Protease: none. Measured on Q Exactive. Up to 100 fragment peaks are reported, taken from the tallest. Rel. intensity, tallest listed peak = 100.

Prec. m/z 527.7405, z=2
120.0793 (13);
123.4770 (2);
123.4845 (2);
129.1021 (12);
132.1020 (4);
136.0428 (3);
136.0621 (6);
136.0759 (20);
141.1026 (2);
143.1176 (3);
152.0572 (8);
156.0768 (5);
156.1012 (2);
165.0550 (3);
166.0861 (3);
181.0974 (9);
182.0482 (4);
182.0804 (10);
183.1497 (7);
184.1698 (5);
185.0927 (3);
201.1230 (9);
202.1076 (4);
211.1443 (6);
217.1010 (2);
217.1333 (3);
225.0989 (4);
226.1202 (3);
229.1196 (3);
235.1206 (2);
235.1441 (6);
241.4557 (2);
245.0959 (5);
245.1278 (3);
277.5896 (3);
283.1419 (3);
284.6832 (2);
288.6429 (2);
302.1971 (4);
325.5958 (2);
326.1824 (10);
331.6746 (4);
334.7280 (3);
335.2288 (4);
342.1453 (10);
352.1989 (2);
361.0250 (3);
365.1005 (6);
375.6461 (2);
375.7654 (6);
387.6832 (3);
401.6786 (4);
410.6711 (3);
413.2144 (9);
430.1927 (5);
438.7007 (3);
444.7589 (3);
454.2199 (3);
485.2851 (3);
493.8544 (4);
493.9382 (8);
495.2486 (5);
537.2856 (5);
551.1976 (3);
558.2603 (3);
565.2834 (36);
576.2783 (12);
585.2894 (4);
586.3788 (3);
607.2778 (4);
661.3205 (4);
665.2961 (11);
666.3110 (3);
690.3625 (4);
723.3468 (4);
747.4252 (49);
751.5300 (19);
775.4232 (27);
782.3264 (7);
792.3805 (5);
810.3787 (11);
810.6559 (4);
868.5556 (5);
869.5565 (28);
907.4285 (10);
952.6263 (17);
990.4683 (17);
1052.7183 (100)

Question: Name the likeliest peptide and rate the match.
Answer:
- M[Oxidation]PSFYSHGL [secure, 99%]

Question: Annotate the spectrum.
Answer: 132.1020 y1; 326.1824 y3; 413.2144 y4; 576.2783 y5; 288.6429 y5++; 723.3468 y6; 810.3787 y7; 907.4285 y8; 454.2199 y8++; 245.0959 b2; 181.0974 b2-CH4SO; 665.2961 b6-CH4SO; 217.1010 a2; 120.0793 imm F; 136.0759 imm Y